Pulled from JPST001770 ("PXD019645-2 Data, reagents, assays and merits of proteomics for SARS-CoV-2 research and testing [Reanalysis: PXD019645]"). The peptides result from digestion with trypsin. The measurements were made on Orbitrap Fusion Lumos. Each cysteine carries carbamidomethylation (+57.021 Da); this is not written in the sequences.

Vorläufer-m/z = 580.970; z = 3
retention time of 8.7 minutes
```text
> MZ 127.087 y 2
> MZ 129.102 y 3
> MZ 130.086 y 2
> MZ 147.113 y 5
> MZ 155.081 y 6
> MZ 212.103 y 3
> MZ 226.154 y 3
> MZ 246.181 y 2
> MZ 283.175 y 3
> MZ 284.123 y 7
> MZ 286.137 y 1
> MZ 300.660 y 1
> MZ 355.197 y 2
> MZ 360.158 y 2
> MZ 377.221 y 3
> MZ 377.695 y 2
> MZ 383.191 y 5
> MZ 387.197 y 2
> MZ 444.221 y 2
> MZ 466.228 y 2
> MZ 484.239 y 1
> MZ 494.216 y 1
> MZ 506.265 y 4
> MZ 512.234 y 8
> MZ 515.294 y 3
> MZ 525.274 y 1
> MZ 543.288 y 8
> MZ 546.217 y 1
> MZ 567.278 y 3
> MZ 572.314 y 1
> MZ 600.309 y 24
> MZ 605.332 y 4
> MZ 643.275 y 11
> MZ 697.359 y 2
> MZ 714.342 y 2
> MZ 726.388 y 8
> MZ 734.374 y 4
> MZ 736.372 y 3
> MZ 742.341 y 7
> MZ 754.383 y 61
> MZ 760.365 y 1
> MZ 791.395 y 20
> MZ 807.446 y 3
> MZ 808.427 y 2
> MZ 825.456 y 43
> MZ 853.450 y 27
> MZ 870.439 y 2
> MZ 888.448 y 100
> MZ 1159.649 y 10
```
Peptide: RTEGVGPGVPGEVEMVK
Posterior probability: 99%
Close rivals: none close
Molecular formula: C74H125N21O25S; Matched intensity: 90%; Backbone bonds with an ion: 14 of 16; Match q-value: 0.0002
Marked peaks: 147.11 -> y1 | 246.18 -> y2 | 377.22 -> y3 | 506.27 -> y4 | 605.33 -> y5 | 734.37 -> y6 | 791.40 -> y7 | 888.45 -> y8 | 387.20 -> b3 | 444.22 -> b4 | 543.29 -> b5 | 600.31 -> b6 | 300.66 -> b6^2 | 697.36 -> b7 | 754.38 -> b8 | 377.70 -> b8^2 | 853.45 -> b9 | 129.10 -> y1-H2O | 130.09 -> y1-NH3 | 870.44 -> y8-H2O | 525.27 -> b5-H2O | 736.37 -> b8-H2O | 515.29 -> a5 | 572.31 -> a6 | 726.39 -> a8 | 825.46 -> a9 | 127.09 -> int GP-CO | 155.08 -> int GP | 212.10 -> int GPG | 284.12 -> int PGE | 286.14 -> int EGV | 360.16 -> int VEM | 383.19 -> int VPGE | 512.23 -> int PGEVE | 643.28 -> int PGEVEM